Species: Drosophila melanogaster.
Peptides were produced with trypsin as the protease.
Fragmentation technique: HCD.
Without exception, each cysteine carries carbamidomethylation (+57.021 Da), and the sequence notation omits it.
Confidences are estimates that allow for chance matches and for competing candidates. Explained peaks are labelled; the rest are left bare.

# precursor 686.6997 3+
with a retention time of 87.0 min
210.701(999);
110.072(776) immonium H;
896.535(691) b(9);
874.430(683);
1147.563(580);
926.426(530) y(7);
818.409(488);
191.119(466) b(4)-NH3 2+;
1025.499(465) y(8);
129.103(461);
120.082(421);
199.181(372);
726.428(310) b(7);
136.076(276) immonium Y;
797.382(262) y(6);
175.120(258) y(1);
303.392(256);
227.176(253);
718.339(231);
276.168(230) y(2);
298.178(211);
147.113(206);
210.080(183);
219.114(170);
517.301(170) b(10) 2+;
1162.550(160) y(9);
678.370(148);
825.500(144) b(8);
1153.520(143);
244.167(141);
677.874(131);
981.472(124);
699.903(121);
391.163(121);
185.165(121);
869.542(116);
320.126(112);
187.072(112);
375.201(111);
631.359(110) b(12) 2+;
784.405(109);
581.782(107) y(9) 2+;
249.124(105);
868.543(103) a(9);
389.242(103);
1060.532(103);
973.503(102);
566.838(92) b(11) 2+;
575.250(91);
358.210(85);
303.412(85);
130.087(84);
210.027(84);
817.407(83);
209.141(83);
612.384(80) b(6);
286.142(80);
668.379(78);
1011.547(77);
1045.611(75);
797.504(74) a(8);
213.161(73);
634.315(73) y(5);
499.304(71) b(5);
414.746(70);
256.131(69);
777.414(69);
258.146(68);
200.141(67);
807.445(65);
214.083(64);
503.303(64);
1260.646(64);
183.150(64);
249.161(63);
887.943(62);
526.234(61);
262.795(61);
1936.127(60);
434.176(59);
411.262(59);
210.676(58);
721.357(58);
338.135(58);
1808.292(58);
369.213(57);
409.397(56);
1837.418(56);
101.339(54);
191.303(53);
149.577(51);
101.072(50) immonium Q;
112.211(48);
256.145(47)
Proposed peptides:
* ARGITINVAHVEYQTETR, 0.99
Modifications: none
Chemical formula: C88H144N28O29
Error: +5.8 ppm
Share of listed intensity explained: 35%
Probable co-eluting peptide: ILSSVGVEVDAER (2+), giving 227.176: b(2); 375.201: y(3); 718.339: y(6); 817.407: y(7); 874.430: y(8); 973.503: y(9); 1060.532: y(10); 1147.563: y(11); 1260.646: y(12)